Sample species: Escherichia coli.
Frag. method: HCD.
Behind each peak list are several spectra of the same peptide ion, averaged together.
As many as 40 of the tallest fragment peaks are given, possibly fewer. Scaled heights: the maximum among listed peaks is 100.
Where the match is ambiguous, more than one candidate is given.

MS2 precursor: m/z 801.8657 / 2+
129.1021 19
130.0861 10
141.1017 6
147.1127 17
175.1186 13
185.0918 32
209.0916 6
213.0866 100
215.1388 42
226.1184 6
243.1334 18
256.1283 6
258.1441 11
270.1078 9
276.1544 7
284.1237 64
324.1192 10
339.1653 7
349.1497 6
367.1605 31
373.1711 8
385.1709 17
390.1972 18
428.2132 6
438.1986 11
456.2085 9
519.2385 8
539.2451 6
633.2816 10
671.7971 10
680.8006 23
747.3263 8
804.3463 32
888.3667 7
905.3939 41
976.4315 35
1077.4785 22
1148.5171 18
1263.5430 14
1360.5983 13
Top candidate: LEPDATATGNNENEK, secure
Elemental formula: C64H103N19O29
Calculated monoisotopic mass: 1601.7169 Da
Intensity explained: 84%
Backbone bonds with an ion: 13 of 14
Peak assignments:
129.1021 19 y1-18
130.0861 10 y1-17
141.1017 6 n/a
147.1127 17 y1
175.1186 13 n/a
185.0918 32 int. PD-28
209.0916 6 n/a
213.0866 100 int. PD
215.1388 42 a2
226.1184 6 n/a
243.1334 18 b2
256.1283 6 n/a
258.1441 11 y2-18
270.1078 9 n/a
276.1544 7 y2
284.1237 64 int. PDA
324.1192 10 n/a
339.1653 7 n/a
349.1497 6 n/a
367.1605 31 n/a
373.1711 8 y3-17
385.1709 17 int. PDAT
390.1972 18 y3
428.2132 6 n/a
438.1986 11 n/a
456.2085 9 int. PDATA
519.2385 8 y4
539.2451 6 y10^2
633.2816 10 y5
671.7971 10 y13-18^2
680.8006 23 y13^2
747.3263 8 y6
804.3463 32 y7
888.3667 7 y8-17
905.3939 41 y8
976.4315 35 y9
1077.4785 22 y10
1148.5171 18 y11
1263.5430 14 y12
1360.5983 13 y13